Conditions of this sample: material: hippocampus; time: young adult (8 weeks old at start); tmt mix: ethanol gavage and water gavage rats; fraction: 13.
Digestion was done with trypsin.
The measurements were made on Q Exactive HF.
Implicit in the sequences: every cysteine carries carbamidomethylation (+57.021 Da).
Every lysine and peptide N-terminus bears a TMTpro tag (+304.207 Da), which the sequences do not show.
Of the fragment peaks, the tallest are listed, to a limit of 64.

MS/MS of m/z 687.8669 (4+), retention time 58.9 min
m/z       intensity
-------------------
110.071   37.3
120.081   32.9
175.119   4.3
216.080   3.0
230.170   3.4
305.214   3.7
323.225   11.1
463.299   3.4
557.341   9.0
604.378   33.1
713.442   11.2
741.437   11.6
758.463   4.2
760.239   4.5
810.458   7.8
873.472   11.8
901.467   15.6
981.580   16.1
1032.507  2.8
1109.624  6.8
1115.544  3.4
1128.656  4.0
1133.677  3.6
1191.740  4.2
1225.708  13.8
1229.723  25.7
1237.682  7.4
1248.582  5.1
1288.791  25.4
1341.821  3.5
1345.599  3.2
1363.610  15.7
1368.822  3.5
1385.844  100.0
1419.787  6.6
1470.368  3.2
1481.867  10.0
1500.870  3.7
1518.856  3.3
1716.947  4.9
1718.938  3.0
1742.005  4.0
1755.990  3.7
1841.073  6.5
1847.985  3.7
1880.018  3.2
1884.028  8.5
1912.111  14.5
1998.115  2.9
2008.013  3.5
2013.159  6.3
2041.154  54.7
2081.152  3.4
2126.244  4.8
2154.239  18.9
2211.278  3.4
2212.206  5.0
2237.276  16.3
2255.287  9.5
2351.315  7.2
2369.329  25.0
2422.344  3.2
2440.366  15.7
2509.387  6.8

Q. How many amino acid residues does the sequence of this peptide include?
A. Peptide length = 18 residues.

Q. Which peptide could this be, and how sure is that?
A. WLHCMTDDPPTTKPLTAR
Confidence in the match: high, 99%
Could also be: none found

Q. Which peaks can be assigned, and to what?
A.
110.071  Imm-H
175.119  y1
305.214  intact tag
463.299  a1
557.341  y5
604.378  b2
713.442  a3
741.437  b3
873.472  a4
901.467  b4
1032.507  b5
1115.544  b6-18
1191.740  y8
1248.582  b7
1288.791  y9
1345.599  b8-18
1363.610  b8
1368.822  y10-17
1385.844  y10
1500.870  y11
1716.947  y13
1847.985  y14
2008.013  y15

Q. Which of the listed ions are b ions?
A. b2, b3, b4, b5, b7 and b8.

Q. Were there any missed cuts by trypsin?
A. Missed cleavages: none.

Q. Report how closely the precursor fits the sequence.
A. Error 0.0 ppm vs. calculated m/z 687.8669.